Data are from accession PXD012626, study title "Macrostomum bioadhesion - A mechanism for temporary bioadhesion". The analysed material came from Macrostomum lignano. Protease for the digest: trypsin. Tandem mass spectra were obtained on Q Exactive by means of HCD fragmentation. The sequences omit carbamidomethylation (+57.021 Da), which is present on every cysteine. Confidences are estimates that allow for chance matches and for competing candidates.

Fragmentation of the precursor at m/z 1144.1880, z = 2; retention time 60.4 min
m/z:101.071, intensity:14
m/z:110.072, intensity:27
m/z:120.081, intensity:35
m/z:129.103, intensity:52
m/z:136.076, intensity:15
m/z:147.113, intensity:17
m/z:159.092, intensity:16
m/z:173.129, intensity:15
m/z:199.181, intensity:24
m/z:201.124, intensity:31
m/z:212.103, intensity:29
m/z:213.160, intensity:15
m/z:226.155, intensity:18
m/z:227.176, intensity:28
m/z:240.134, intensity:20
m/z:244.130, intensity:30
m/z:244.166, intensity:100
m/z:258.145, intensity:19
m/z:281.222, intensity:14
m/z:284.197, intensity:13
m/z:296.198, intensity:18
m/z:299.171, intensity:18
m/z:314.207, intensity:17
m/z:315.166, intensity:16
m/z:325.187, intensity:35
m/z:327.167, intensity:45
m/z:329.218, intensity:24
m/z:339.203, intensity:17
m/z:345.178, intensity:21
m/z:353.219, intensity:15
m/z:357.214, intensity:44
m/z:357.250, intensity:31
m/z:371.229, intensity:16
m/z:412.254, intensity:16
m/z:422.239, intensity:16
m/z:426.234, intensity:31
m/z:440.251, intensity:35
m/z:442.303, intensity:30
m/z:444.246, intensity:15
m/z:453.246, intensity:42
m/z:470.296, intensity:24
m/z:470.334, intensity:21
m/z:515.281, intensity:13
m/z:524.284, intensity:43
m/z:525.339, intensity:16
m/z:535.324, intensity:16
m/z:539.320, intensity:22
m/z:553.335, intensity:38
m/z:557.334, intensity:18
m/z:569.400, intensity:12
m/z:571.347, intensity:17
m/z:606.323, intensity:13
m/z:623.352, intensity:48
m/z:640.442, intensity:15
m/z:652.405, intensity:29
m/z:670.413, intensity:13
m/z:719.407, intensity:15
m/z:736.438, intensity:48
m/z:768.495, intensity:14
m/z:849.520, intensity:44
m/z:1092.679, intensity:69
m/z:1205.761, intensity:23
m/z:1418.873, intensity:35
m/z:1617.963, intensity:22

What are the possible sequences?
LLSGVTVAQGGVLPNIQAVLLPK 99%

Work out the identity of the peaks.
y_1 at 147.11, y_2 at 244.17, y_3 at 357.25, y_4 at 470.33, y_5 at 569.40, y_6 at 640.44, y_7 at 768.50, y_10 at 1092.68, y_11 at 1205.76, y_14 at 1418.87, y_16 at 1617.96, b_2 at 227.18, b_3 at 314.21, b_4 at 371.23, b_5 at 470.30, b_6 at 571.35, b_7 at 670.41, y_1-H2O at 129.10, y_2-H2O at 226.16, b_3-H2O at 296.20, b_4-H2O at 353.22, b_6-H2O at 553.34, b_7-H2O at 652.41, a_2 at 199.18, a_5 at 442.30, internal LSG-H2O at 240.13, internal SGV at 244.13, internal LSG at 258.15, internal AVL at 284.20, internal VAQ at 299.17, internal LPN at 325.19, internal SGVT at 345.18, internal LSGV at 357.21, internal IQAV at 412.25, internal PNIQ at 453.25, internal PNIQA at 524.28, internal PNIQAV at 623.35, immonium Q at 101.07

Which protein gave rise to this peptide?
Histone H2A (BOX15_Mlig032225g2, A0A267ETD6), residues 114 to 136; the same sequence is also encoded elsewhere (other genes: 2).